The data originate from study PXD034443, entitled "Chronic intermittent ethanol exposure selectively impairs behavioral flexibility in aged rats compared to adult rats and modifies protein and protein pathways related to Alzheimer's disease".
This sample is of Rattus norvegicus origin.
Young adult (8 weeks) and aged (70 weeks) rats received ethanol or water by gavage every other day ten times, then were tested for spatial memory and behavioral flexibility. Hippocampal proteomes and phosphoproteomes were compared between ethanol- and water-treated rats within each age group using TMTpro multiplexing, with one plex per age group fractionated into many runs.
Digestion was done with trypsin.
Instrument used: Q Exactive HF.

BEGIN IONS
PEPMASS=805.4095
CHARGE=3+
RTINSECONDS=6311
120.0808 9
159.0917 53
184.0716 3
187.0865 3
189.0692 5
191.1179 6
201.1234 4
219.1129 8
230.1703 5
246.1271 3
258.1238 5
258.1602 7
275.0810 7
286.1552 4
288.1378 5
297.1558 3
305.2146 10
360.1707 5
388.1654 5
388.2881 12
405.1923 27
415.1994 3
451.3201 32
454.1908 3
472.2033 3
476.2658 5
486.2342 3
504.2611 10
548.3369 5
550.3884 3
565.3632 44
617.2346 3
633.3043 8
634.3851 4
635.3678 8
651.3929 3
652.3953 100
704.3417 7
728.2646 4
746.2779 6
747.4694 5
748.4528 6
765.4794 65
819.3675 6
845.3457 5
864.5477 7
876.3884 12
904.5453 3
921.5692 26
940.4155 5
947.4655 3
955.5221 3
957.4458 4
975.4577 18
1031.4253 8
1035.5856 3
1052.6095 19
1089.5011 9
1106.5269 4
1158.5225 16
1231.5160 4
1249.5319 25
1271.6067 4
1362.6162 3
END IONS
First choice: FAWVEADGVNC(cam)IMGVLSNK(tmtpro) [confident]
Modifications: carbamidomethylation on C11 and a TMTpro tag on K19
Theoretical neutral mass: 2413.2095 Da
Precursor error: -1.2 ppm
Matched intensity: 85%
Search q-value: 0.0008
Protein match: V-type proton ATPase subunit H (Atp6v1h, A0A8I5ZWI2)
Position in protein: 216-234
Organism: Rattus norvegicus
Residues whose order the peaks leave open: F1-A2
Fragment assignments: 120.0808 imm. F; 159.0917 imm. W; 189.0692 internal MG; 191.1179 a2; 201.1234 internal LS; 219.1129 b2; 258.1238 internal AW; 258.1602 internal WV-CO; 275.0810 internal NC(cam); 286.1552 internal WV; 288.1378 internal MGV; 305.2146 cleaved tag; 388.1654 internal NC(cam)I; 405.1923 b3; 415.1994 internal WVE; 451.3201 y1; 476.2658 a4; 486.2342 internal AWVE; 504.2611 b4; 548.3369 y2-NH3; 565.3632 y2; 633.3043 b5; 634.3851 y3-H2O; 635.3678 y3-NH3; 652.3953 y3; 704.3417 b6; 747.4694 y4-H2O; 748.4528 y4-NH3; 765.4794 y4; 819.3675 b7; 864.5477 y5; 876.3884 b8; 904.5453 y6-NH3; 921.5692 y6; 947.4655 y15-NH3(2+); 957.4458 b9-H2O; 975.4577 b9; 1035.5856 y7-NH3; 1052.6095 y7; 1089.5011 b10; 1231.5160 b11-H2O; 1249.5319 b11; 1362.6162 b12